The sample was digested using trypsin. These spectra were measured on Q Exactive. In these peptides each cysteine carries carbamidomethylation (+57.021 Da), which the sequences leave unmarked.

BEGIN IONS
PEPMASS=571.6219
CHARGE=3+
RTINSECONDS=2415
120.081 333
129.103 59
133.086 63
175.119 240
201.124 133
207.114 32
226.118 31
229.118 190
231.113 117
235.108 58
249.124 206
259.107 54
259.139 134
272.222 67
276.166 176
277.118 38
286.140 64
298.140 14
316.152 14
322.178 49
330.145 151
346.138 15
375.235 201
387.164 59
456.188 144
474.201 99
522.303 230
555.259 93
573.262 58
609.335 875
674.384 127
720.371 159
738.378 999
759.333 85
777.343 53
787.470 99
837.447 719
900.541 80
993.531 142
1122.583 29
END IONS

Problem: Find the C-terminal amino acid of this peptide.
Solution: It is arginine (R).

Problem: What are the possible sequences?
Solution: EFAGSVEGVVESFVTR
Est. probability: 0.99

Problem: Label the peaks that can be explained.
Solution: 738.378: y6, 609.335: y5, 837.447: y7, 120.081: F immonium, 175.119: y1, 522.303: y4, 249.124: a2, 375.235: y3, 229.118: int VE, 276.166: y2, 720.371: y6-H2O, 330.145: b3-H2O, 993.531: y9, 259.139: y2-NH3, 201.124: int VT, 474.201: b5-H2O, 759.333: b8-H2O, 286.140: int VEG, 387.164: b4-H2O, 235.108: int SF, 573.262: b6-H2O, 259.107: b2-H2O, 777.343: b8, 277.118: b2, 207.114: int SF-CO, 1122.583: y10, 298.140: int SVE-H2O, 316.152: int SVE

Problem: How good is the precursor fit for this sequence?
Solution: Computed m/z 571.6212, giving +1.3 ppm error.

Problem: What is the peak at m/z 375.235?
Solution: m/z 375.235 corresponds to y3, i.e. the last 3 residues (VTR), charge 1+.

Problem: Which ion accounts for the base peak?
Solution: m/z 738.378 is identified as y6, representing the last 6 residues (ESFVTR), charge 1+.

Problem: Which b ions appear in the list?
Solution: b2 and b8.